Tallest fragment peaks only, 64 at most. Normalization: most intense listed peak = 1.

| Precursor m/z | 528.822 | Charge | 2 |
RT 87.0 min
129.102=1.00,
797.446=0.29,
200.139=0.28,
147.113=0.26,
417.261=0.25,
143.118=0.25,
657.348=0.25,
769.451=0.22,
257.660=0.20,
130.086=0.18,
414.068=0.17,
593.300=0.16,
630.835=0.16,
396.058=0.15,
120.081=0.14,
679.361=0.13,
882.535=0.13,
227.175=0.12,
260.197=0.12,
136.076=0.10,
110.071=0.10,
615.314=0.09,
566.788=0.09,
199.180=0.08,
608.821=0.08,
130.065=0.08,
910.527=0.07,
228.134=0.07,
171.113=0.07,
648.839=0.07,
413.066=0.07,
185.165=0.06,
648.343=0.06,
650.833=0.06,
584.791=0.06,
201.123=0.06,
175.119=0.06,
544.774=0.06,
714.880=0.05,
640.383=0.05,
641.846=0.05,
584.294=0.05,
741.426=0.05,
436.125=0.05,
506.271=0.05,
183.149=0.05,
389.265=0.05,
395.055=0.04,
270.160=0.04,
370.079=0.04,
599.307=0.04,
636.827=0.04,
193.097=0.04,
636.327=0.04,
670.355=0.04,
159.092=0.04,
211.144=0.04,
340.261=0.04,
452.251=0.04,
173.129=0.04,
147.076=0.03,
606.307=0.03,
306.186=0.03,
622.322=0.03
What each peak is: 147.113 is y1 +K; 260.197 is y2 +L; 640.383 is y5 +PPW; 417.261 is b3 +RFI; 257.660 is b4++ +P; 306.186 is b5++ +P; 797.446 is b6 +W; 910.527 is b7 +L; 129.102 is y1-H2O; 130.086 is y1-NH3; 389.265 is a3; 769.451 is a6; 882.535 is a7; 120.081 is imm(F); 159.092 is imm(W)
Hits:
  RFIPPWLK 95%
Chemical formula: C54H81N13O9; Theoretical neutral mass: 1055.6280 Da; Matched intensity: 44%; Cleavages seen: 5 of 7; Protein match: Protein 4.1 (EPB41L2, A0A3Q1LWK1); Precursor neutral mass: 1055.629 Da; Termini: one end was not made by the enzyme; Residues whose order the peaks leave open: R1-I3

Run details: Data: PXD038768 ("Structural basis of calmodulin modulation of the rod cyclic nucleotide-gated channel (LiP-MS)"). This sample is of Bos taurus origin. Sample details: material: rod outer segment membranes. Proteolysis: trypsin. Run on Orbitrap Exploris 480, fragmented with HCD.